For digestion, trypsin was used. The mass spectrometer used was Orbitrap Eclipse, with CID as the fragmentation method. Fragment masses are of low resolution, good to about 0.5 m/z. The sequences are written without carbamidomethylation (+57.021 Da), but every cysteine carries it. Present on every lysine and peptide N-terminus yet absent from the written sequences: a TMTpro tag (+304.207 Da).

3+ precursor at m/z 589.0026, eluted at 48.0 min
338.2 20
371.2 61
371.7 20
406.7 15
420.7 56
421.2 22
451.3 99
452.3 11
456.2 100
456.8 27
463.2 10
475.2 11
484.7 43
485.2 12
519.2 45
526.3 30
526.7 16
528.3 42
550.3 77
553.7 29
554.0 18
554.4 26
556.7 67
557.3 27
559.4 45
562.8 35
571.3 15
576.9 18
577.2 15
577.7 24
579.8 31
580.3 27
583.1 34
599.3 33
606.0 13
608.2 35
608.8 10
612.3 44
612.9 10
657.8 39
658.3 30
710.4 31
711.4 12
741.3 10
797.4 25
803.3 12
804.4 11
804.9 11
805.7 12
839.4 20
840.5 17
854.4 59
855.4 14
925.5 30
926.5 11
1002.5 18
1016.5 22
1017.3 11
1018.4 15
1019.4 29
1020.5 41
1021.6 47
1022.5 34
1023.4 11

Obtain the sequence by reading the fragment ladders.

From precursor m/z 589.0026 and charge 3+, the neutral mass comes to 1763.986 Da.

Reading the y ions from the C-terminus, with water plus a proton (19.018) as the start:
y1 451.3: +432.3 = K(+304.21)
y2 550.3: +99.0 = V
y3 710.4: +160.1 = C(+57.02)
y4 797.4: +87.0 = S
y5 854.4: +57.0 = G
y6 925.5: +71.1 = A
Delta mass, final y ion to intact peptide (MH+): 839.5 = a stretch that the mass alone does not identify

Beginning at a proton (1.007), read the b ions from the N-terminus:
b? 612.3: +611.3 = perhaps C(+57.02) + F, or C(+57.02) + M(+15.99), after taking off the terminal +304.21 (order unknown)
b? 741.3: +129.0 = E

Given the precursor mass, the b ion at 741.3 and the y ion at 925.5 break bonds that are 99.2 apart: V

From these steps alone: [gap 611.3]EVAGSCVK.

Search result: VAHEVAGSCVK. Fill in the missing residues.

(+304.21)-VAH accounts for the 611.3 gap (calc. 611.372).
Peptide mass: 1763.985 Da (calculated).

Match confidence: almost certain
Explained peaks: b(4)(2+) 371.2; b(5)(2+) 420.7; y(1) 451.3; y(1) iso1 452.3; b(6)(2+) 456.2; y(6)(2+) 463.2; b(7)(2+) 484.7; b(8)(2+) 528.3; y(2) 550.3; parent-H2O(3+) 583.1; b(9)(2+) 608.2; b(3) 612.3; b(10)(2+) 657.8; y(3) 710.4; y(3) iso1 711.4; b(4) 741.3; y(4) 797.4; y(5) 854.4; y(5) iso1 855.4; y(6) 925.5; y(6) iso1 926.5